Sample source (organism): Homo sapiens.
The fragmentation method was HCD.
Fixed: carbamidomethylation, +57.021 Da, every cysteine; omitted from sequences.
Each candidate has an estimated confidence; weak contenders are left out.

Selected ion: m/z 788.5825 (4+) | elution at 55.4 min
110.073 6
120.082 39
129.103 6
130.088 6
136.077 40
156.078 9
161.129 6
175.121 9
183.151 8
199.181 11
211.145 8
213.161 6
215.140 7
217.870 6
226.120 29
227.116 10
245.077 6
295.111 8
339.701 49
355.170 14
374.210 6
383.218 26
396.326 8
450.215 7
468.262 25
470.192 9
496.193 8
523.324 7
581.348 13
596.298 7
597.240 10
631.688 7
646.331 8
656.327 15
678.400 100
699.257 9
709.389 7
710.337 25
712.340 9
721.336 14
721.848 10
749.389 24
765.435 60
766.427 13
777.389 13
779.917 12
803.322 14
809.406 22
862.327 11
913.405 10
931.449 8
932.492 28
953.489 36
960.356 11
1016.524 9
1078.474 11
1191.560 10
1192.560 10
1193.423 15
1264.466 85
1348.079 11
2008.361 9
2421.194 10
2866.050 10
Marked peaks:
| m/z | ion |
|---|---|
| 156.078 | y1 +H |
| 227.116 | y2 +A |
| 355.170 | y3 +Q |
| 468.262 | y4 +L |
| 581.348 | y5 +L |
| 678.400 | y6 +P |
| 339.701 | y6++ |
| 765.435 | y7 +S |
| 383.218 | y7++ |
| 953.489 | y9 +GM |
| 699.257 | b6 |
| 862.327 | b7 +Y |
| 1193.423 | b10 +SDE |
| 1264.466 | b11 +A |
| 960.356 | b17++ |
| 226.120 | y4-NH3++ |
| 374.210 | y7-H2O++ |
| 183.151 | int. PL-CO |
| 211.145 | int. PL |
| 245.077 | int. DE |
| 470.192 | int. PQED |
| 523.324 | int. PLLQA |
| 110.073 | H immonium |
| 120.082 | F immonium |
| 136.077 | Y immonium |
Assignment: SSEEHEYSDEAPQEDEGFMGMSPLLQAH selected as M+1, probability 0.90
PTMs: none
Theoretical neutral mass: 3149.2866 Da
Share of listed intensity explained: 60%
Source protein: Adiponectin receptor protein 2 (ADIPOR2, Q86V24)
Location: 58-85
Neutral mass: 3150.301 Da (M+1 peak)
Order not fixed by the main ion series: S1-E6, S8-E10, P12-G17, F18-M19, G20-M21